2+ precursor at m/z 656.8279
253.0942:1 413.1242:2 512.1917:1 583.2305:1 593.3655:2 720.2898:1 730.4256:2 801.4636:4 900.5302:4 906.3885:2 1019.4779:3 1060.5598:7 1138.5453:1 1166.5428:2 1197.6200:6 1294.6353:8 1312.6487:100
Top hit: DHC(+57.02)VAHK(+58.01)LFK
Est. probability: 75%
Precursor neutral mass: 1311.641 Da
Marked peaks: 253.0942 is b2; 413.1242 is b3; 512.1917 is b4; 583.2305 is b5; 593.3655 is y4; 720.2898 is b6; 730.4256 is y5; 801.4636 is y6; 900.5302 is y7; 906.3885 is b7; 1019.4779 is b8; 1060.5598 is y8; 1138.5453 is a9; 1166.5428 is b9; 1197.6200 is y9; 1312.6487 is precursor

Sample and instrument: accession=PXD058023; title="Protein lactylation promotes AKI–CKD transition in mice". The sample analysed here came from Mus musculus. Protease used: trypsin. MS used: timsTOF Pro. Note that fragments of known charge are reported as if singly charged.